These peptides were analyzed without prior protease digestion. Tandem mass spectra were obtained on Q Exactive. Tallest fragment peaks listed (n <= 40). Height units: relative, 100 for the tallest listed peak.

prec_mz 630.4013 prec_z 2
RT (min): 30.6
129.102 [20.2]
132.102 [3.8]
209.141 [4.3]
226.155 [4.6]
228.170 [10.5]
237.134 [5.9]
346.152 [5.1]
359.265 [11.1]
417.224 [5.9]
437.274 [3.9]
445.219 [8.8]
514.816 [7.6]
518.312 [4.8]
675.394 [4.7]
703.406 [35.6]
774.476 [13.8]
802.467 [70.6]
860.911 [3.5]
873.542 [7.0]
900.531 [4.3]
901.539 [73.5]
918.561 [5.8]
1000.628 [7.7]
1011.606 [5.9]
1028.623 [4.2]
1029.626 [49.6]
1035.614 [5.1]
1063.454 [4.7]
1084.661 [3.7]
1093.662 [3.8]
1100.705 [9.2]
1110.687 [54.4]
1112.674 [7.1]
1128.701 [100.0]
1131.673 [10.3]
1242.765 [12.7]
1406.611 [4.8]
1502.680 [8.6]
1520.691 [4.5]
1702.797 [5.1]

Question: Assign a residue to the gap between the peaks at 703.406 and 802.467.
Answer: With a residue mass of 99.068, valine (V) matches the gap of 99.061.

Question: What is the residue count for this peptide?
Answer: Residue count: 11.

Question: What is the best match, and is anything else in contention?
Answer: RPALQHVVKVL
Conf.: confident

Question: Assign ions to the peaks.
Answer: 132.102 is y1, 228.170 is VK internal, 237.134 is b2-17, 359.265 is y3, 703.406 is b6, 774.476 is a7, 802.467 is b7, 873.542 is a8, 901.539 is b8, 1029.626 is b9, 1100.705 is a10, 1110.687 is b10-18, 1128.701 is b10

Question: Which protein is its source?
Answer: Peroxisome assembly protein 12 (PEX12, O00623), residues 34 to 44.